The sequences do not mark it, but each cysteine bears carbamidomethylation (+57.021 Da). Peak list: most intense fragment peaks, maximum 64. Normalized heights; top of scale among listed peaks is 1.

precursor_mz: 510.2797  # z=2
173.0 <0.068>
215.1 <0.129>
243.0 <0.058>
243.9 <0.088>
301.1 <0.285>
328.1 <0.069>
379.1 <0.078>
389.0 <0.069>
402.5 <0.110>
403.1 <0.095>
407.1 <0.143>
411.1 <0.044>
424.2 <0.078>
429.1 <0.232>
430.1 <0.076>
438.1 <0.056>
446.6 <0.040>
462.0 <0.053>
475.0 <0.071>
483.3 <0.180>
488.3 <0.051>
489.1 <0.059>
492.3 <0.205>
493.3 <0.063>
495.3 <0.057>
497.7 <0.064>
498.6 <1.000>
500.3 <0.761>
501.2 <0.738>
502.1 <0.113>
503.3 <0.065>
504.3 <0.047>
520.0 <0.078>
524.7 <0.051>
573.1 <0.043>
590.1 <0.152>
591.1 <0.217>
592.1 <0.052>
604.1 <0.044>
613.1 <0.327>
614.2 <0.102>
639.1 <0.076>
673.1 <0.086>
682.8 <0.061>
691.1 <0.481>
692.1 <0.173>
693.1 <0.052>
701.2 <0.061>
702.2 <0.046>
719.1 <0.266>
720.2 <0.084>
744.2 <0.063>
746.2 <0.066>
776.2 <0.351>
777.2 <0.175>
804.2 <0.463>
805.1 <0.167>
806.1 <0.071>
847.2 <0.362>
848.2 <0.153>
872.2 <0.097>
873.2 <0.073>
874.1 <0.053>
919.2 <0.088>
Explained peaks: b2 at 173.0, b3 at 243.9, y3 at 301.1, a4 at 379.1, b4-H2O at 389.0, b4 at 407.1, y4-H2O at 411.1, y8 2+ at 424.2, y4 at 429.1, y4 iso1 at 430.1, y5 at 500.3, b5 at 520.0, b6-H2O at 573.1, b6 at 591.1, b6 iso1 at 592.1, y6 at 613.1, y6 iso1 at 614.2, b7-H2O at 701.2, b7 at 719.1, b7 iso1 at 720.2, y7 at 776.2, y7 iso1 at 777.2, y8 at 847.2, y8 iso1 at 848.2
Likeliest peptide: TAAYIAQPGK
Assignment confidence: 99%
Also possible: nothing close
Backbone bonds with an ion: 6 of 9 | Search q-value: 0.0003 | Protein's organism: Ceratopteris richardii | Neutral mass: 1018.545 Da

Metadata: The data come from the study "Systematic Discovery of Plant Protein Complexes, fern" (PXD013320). The origin of the sample is Ceratopteris richardii. Digested with trypsin. The measurements were made on Orbitrap Fusion. Fragments were measured at unit resolution, so match them within 0.5 m/z.